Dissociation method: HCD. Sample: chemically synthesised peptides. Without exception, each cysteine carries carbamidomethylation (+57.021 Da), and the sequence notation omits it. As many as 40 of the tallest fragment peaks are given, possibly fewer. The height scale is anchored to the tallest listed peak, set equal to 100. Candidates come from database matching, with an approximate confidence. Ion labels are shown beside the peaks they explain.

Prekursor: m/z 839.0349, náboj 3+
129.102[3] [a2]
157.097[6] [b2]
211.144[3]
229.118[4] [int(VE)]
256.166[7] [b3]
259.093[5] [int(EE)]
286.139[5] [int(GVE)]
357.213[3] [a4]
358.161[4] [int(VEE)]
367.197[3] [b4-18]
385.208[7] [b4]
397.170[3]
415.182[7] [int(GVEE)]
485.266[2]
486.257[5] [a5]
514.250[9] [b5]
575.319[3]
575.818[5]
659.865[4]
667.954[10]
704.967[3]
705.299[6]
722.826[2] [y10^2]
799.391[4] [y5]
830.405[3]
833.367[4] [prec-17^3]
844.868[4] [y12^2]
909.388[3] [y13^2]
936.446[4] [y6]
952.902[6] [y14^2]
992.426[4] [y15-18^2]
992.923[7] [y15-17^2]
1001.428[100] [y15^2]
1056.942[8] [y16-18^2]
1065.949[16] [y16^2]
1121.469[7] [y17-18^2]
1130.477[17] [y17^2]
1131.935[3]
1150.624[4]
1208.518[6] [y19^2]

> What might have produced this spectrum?
VGVEEPSEEDQNEHHWQYFR [very high]

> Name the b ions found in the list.
b2, b3, b4 and b5.

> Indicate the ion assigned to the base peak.
The peak at m/z 1001.428 comes from y15^2, that is, the last 15 residues (PSEEDQNEHHWQYFR), charge 2+.

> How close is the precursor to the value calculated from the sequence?
The theoretical value, m/z 839.0352, yields a relative error of -0.3 ppm.

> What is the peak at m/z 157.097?
The m/z 157.097 peak is b2, meaning the first 2 residues (VG), charge 1+.